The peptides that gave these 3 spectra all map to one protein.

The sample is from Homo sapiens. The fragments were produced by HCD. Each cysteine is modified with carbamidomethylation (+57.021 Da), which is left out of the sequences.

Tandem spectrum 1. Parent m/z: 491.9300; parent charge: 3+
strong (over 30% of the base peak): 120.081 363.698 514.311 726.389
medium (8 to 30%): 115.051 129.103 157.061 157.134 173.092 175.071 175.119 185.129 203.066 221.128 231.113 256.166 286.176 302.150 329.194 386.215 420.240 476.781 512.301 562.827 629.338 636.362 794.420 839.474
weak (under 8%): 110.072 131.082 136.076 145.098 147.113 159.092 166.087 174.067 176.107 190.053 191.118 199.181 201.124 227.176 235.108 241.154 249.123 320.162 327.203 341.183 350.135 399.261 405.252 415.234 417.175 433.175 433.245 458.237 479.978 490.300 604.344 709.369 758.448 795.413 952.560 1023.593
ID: SDFTAILPDKPNR (confidence 99%)
Fragment ions: {"120.081": "F immonium", "145.098": "TA-CO internal", "157.134": "AI-CO internal", "173.092": "TA internal", "175.071": "a2", "175.119": "y1", "185.129": "AI internal", "199.181": "IL-CO internal", "203.066": "b2", "221.128": "FT-CO internal", "227.176": "IL internal", "231.113": "FT-H2O internal", "249.123": "FT internal", "286.176": "TAI internal", "302.150": "FTA-H2O internal", "320.162": "FTA internal", "341.183": "PDK internal", "350.135": "b3", "363.698": "y6++", "386.215": "y3", "399.261": "TAIL internal", "420.240": "y7++", "433.175": "b4-H2O", "433.245": "FTAI internal", "476.781": "y8++", "512.301": "y9++", "514.311": "y4", "562.827": "y10++", "629.338": "y5", "636.362": "y11++", "709.369": "y6-NH3", "726.389": "y6", "839.474": "y7", "952.560": "y8", "1023.593": "y9"}

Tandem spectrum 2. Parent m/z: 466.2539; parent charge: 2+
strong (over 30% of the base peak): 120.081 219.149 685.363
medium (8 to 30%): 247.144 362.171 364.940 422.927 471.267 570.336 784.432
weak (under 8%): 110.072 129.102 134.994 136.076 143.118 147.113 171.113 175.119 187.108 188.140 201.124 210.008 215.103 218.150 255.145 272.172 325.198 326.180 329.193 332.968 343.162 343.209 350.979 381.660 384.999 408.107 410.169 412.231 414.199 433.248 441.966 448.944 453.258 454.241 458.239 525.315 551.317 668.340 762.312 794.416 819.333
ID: FVDVQAPR (confidence 99%)
Fragment ions: {"120.081": "F immonium", "175.119": "y1", "187.108": "VD-CO internal", "215.103": "VD internal", "219.149": "a2", "247.144": "b2", "255.145": "y2-NH3", "272.172": "y2", "325.198": "y3-H2O", "326.180": "y3-NH3", "343.162": "DVQ internal", "343.209": "y3", "362.171": "b3", "414.199": "DVQA internal", "453.258": "y4-H2O", "454.241": "y4-NH3", "471.267": "y4", "570.336": "y5", "668.340": "y6-NH3", "685.363": "y6", "784.432": "y7"}

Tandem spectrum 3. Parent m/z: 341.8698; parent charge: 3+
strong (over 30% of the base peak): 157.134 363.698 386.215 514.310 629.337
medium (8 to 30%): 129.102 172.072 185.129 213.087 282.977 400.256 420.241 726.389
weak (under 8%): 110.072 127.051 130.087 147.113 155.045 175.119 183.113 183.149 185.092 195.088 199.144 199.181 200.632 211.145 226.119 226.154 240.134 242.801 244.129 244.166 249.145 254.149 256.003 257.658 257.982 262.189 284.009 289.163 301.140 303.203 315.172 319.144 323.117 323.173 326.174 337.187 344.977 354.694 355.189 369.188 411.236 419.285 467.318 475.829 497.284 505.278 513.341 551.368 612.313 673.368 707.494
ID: AILPDKPNR (confidence 99%)
Fragment ions: {"157.134": "a2", "175.119": "y1", "183.149": "LP-CO internal", "185.092": "PD-CO internal", "185.129": "b2", "211.145": "LP internal", "213.087": "PD internal", "226.154": "KP internal", "242.801": "y6+++", "244.129": "DK internal", "249.145": "y4-NH3++", "257.658": "y4++", "289.163": "y2", "315.172": "y5++", "326.174": "LPD internal", "354.694": "y6-H2O++", "355.189": "y6-NH3++", "363.698": "y6++", "369.188": "y3-NH3", "386.215": "y3", "411.236": "y7-H2O++", "420.241": "y7++", "497.284": "y4-NH3", "514.310": "y4", "612.313": "y5-NH3", "629.337": "y5", "726.389": "y6"}

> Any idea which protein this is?
Regulator of G-protein signaling 8 (RGS8, P57771).

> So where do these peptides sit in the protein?
SDFTAILPDKPNR (28-40), AILPDKPNR (32-40), FVDVQAPR (112-119).

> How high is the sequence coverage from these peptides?
Coverage = 21/180 residues = 12%.